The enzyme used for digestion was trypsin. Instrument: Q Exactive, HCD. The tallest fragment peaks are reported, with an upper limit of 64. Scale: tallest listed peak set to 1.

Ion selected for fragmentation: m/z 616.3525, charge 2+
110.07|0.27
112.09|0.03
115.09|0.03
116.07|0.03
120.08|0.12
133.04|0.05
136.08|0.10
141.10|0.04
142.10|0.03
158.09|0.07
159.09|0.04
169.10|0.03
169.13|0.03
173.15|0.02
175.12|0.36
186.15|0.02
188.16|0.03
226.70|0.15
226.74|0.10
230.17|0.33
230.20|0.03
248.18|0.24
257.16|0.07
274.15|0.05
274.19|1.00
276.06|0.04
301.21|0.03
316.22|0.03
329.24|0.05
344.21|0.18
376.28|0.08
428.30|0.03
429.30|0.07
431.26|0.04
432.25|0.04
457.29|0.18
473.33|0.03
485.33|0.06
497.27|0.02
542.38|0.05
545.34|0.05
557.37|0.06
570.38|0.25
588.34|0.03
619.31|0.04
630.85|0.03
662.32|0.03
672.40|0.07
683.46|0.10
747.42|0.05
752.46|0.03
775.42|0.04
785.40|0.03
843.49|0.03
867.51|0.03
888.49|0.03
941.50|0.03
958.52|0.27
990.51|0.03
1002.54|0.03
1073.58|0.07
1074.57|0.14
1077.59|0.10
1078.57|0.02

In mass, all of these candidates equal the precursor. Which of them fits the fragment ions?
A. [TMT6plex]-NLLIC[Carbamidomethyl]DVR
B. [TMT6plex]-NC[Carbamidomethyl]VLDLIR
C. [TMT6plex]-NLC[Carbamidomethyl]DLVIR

The answer is A, [TMT6plex]-NLLIC[Carbamidomethyl]DVR. Per candidate, the matched b and y ions number 11 for A, 3 for B and 5 for C.

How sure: 99%
Fragment assignments:
112.09 imm. R-NH3
133.04 imm. C(cam)
158.09 y1-NH3
175.12 y1
230.17 whole tag
257.16 y2-NH3
274.19 y2
276.06 int(C[Carbamidomethyl]D)
316.22 a1
344.21 b1
429.30 a2
457.29 b2
542.38 a3
570.38 b3
662.32 y5
683.46 b4
775.42 y6
843.49 b5
888.49 y7
958.52 b6